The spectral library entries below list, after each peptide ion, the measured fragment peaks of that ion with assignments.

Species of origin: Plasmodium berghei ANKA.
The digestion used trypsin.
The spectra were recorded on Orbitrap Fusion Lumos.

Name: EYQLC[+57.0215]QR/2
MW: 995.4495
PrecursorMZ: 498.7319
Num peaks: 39
101.071 473 imm Q
108.532 117
110.039 99
113.785 116
113.884 108
123.313 134
127.660 126
129.102 218
134.307 127
136.076 570 imm Y
160.747 131
170.543 142
175.119 216 y_1
178.227 572
247.108 739
265.119 553 a_2
274.706 183
274.818 162
275.104 183 b_2-H2O
292.130 187 internal YQ
303.179 251 y_2
374.679 187
381.802 426
403.162 417 b_3-H2O
403.789 228
426.800 214
429.768 952
444.742 410
446.182 192 y_3-NH3
463.210 712 y_3
505.863 232
567.546 195
576.295 999 y_4
687.328 466 y_5-NH3
688.259 170
688.598 170
704.354 666 y_5
800.570 170
814.161 192
Probability correct: 99%

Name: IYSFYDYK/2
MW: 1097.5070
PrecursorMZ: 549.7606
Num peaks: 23
107.258 120
120.081 170 imm F
129.102 243 y_1-H2O
136.076 854 imm Y
137.496 142
147.113 207 y_1
150.081 164
207.113 176 internal SF-CO
235.108 297 internal SF
249.161 999 a_2
305.037 200
310.177 650 y_2
321.062 195
374.100 206
395.202 196
556.998 250
566.739 190
570.577 193
658.110 213
717.369 216
735.332 258 y_5
822.370 744 y_6
985.436 329 y_7
Probability correct: 99%

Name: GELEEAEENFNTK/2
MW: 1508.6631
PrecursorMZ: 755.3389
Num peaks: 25
131.726 195
135.996 189
145.724 227
148.566 226
149.403 188
156.909 266
168.568 273
177.141 236
187.072 721 b_2
190.913 265
243.134 326 internal EL
262.639 275
269.776 263
300.157 498 b_3
333.855 281
429.200 318 b_4
529.722 305
659.143 294
752.357 574 y_6
881.402 444 y_7
897.968 292
952.440 999 y_8
1081.489 567 y_9
1210.530 520 y_10
1211.523 616
Probability correct: 99%

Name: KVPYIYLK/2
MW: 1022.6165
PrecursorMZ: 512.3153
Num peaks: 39
111.044 37
116.733 43
120.081 68
125.858 40
126.782 41
129.102 999 y_1-H2O
130.086 46 y_1-NH3
136.076 62 imm Y
139.931 43
147.113 111 y_1
166.943 58
173.768 48
183.150 98
194.659 46
198.786 58
207.113 62
211.145 52 b_2-NH3
235.109 55
261.124 206
264.188 54
292.033 57
374.208 183 b_6-NH3++
398.736 91 y_6++
410.631 53
417.669 63
423.261 122 y_3
427.803 67
437.059 76
509.274 79
536.349 85 y_4
537.272 101 internal PYIY
589.364 57
609.800 65
622.361 69
664.970 65
702.184 61
747.983 60
796.464 557 y_6
895.532 76 y_7
Probability correct: 99%